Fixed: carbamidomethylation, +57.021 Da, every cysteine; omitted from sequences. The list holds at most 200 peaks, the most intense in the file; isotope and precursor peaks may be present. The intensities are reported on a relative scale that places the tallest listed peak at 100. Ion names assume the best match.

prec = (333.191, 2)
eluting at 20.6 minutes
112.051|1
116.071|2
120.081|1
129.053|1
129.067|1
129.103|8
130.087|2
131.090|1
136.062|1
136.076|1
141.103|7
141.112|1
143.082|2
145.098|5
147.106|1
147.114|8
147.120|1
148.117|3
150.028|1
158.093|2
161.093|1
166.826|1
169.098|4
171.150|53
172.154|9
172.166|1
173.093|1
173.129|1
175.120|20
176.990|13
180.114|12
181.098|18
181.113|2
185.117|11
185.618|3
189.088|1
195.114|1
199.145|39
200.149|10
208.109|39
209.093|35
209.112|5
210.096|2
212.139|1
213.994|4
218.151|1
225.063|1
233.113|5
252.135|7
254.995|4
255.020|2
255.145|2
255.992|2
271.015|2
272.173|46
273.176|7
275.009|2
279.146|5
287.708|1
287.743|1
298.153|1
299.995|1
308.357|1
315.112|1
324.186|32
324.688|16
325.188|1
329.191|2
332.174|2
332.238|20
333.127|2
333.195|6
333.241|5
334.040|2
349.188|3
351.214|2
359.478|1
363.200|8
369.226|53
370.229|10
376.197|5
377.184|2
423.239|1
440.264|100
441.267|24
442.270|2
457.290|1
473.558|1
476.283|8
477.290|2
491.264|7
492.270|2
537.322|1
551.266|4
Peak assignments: y1 +R = 175.12, y2 +P = 272.17, y3 +P = 369.23, y4 +A = 440.26, y5 +P = 537.32, b5 = 491.26, y1-NH3 = 158.09, y2-NH3 = 255.15, y3-H2O = 351.21, y4-NH3 = 423.24, b2-H2O = 208.11, b2-NH3 = 209.09, b3-H2O = 279.15, b4-H2O = 376.20, b4-NH3 = 377.18, p-H2O++ = 324.19, int(PA-CO) = 141.10, int(PA) = 169.10, int(PP) = 195.11, b2-H2O M+1 = 209.11, b2-NH3 M+1 = 210.10, y2 M+1 = 273.18, p-H2O++ M+1 = 324.69, p-H2O++ M+2 = 325.19, y3 M+1 = 370.23, y4 M+1 = 441.27, y4 M+2 = 442.27, b5 M+1 = 492.27
Hits: {"QPAPPR": "secure, 99%"}
Mods: none; Formula: C29H48N10O8; Calculated mass: 664.3657 Da; Bond coverage: 5 of 5; Neutral mass: 664.367 Da; Residues the ladder does not order: none

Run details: Material from Homo sapiens was analysed. These are HCD spectra.